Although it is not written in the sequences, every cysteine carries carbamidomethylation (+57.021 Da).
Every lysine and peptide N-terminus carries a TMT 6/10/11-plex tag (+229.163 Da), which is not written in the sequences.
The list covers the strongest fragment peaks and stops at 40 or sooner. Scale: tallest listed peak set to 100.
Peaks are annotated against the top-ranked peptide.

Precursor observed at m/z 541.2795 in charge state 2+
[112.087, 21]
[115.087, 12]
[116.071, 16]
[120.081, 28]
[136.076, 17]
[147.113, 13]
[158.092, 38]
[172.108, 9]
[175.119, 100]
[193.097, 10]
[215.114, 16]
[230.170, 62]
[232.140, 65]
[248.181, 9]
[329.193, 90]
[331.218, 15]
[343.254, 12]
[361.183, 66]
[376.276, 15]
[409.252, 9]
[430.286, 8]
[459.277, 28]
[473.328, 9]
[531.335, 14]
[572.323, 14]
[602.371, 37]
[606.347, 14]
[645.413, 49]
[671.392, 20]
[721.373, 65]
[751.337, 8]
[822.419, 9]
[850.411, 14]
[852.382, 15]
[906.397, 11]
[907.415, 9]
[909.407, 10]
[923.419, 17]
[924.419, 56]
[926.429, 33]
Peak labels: 175.12 is y1 +R; 232.14 is y2 +G; 361.18 is y3 +E; 751.34 is y6 +QFD; 331.22 is b1 +T; 459.28 is b2 +Q; 606.35 is b3 +F; 721.37 is b4 +D; 850.41 is b5 +E; 158.09 is y1-NH3; 215.11 is y2-NH3; 822.42 is a5; 112.09 is immonium R-NH3; 120.08 is immonium F; 230.17 is whole tag
Call: TQFDEGR, almost certain, 99%
Elemental formula: C43[13C]4H73N12[15N]O16
Theoretical neutral mass: 1080.5403 Da
Precursor error: +3.9 ppm
Explained intensity: 52%
Cleavages seen: 6 of 6
Source protein: Liprin-beta-1 (PPFIBP1, Q86W92)
Protein positions: 738-744
Residues the ladder does not order: none

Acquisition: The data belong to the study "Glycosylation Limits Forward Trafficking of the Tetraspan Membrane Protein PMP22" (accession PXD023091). The sample was prepared from Homo sapiens. Sample details: strain: HEK293; material: cell lysate; treatment: anti-myc co-immunoprecipitation (PMP22 bait); extract: anti-myc immunoprecipitate; method: TMT 6-plex, MudPIT LC-MS/MS. The sample was digested using trypsin. The data were collected using HCD fragmentation.